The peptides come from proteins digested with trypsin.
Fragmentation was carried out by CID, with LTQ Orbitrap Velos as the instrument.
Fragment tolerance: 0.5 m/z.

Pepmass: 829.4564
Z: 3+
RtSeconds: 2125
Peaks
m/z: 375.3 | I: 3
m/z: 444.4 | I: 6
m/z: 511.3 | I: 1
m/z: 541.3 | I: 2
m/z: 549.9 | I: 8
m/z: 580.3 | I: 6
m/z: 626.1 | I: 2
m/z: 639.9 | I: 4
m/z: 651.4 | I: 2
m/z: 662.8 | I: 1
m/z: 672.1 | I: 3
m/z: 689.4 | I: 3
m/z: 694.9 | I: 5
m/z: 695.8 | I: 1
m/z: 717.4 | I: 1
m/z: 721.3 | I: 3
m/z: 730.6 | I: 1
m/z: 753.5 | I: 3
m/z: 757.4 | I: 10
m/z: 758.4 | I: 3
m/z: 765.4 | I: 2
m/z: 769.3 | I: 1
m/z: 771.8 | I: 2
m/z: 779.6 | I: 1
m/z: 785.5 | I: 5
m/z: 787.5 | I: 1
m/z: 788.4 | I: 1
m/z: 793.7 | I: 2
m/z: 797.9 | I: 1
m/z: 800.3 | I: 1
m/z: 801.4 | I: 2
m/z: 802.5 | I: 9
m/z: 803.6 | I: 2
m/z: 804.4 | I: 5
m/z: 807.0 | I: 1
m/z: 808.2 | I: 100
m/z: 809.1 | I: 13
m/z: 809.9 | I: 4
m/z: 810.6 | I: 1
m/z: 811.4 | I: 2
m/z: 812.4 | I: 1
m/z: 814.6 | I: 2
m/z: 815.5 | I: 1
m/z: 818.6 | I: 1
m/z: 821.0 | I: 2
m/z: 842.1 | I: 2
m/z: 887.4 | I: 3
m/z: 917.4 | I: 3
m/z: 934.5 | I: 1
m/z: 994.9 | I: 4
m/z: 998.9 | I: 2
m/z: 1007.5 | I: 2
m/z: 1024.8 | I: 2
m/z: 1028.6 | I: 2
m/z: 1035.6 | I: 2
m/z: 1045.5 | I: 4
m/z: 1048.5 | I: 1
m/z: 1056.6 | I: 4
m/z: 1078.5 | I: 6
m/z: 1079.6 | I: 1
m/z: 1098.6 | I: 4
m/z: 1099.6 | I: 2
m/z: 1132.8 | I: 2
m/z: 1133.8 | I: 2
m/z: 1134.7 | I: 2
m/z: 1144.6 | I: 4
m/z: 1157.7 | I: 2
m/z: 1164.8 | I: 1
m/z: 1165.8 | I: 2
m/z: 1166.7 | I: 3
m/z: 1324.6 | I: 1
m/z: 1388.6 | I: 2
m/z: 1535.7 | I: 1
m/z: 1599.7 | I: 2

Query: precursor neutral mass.
2485.347 Da = 3 × (m/z − 1.00728).

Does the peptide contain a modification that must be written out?
Yes, the peptide bears a TMT 6/10/11-plex tag on the N-terminus, a TMT 6/10/11-plex tag on K3 and oxidation on M8.

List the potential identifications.
(tmt)-GNK(tmt)EPNPM(ox)VQLSVQDVTR (99%)

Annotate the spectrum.
375.3 [y3+] | 444.4 [b4++] | 549.9 [b6++] | 694.9 [y12++] | 721.3 [b9++] | 785.5 [b10++] | 804.4 [y7+] | 887.4 [b4+] | 917.4 [y8+] | 1045.5 [y9+] | 1056.6 [b15++] | 1098.6 [b6+] | 1099.6 [b6+ isotope] | 1144.6 [y10+] | 1388.6 [y12+] | 1599.7 [y14+]

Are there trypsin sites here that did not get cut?
1, located after K3.

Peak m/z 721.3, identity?
The signal at m/z 721.3 corresponds to b9++, namely the first 9 residues (GNKEPNPMV), charge 2+.

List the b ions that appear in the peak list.
b4, b6, b9, b10 and b15.